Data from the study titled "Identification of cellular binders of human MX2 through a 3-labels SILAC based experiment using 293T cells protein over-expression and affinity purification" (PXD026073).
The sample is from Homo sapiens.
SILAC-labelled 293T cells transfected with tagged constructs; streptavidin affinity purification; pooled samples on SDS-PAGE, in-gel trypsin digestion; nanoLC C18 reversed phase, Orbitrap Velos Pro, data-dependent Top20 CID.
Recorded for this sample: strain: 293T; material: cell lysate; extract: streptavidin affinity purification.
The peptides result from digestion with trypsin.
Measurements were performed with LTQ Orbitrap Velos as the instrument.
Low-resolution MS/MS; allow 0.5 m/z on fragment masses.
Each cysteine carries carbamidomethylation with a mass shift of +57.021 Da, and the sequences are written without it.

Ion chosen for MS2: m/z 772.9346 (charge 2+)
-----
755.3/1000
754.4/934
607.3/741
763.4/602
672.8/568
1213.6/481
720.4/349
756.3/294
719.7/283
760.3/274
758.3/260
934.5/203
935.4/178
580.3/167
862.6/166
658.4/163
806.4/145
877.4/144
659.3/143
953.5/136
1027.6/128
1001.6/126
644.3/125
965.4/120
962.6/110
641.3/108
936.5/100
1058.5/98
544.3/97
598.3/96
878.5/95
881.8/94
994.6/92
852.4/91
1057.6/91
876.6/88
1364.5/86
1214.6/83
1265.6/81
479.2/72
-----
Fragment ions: 479.2 -> y4; 580.3 -> y5; 806.4 -> y7; 953.5 -> y8; 1213.6 -> y10; 607.3 -> y10(2+); 672.8 -> y11(2+); 852.4 -> b7; 965.4 -> b8; 1265.6 -> b11; 1364.5 -> b12; 720.4 -> y12-18(2+); 1214.6 -> y10+i
Putative IDs: {"SLMPYFLLTQAVR(+6.02)": "near certain"}
PTMs: a heavy SILAC label on R13; Elemental formula: C66[13C]6H115N17O18S; Error: +1.2 ppm; Bond coverage: 9 of 12; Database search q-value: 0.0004; Order not fixed by the main ion series: S1-L2, P4-Y5, Q10-A11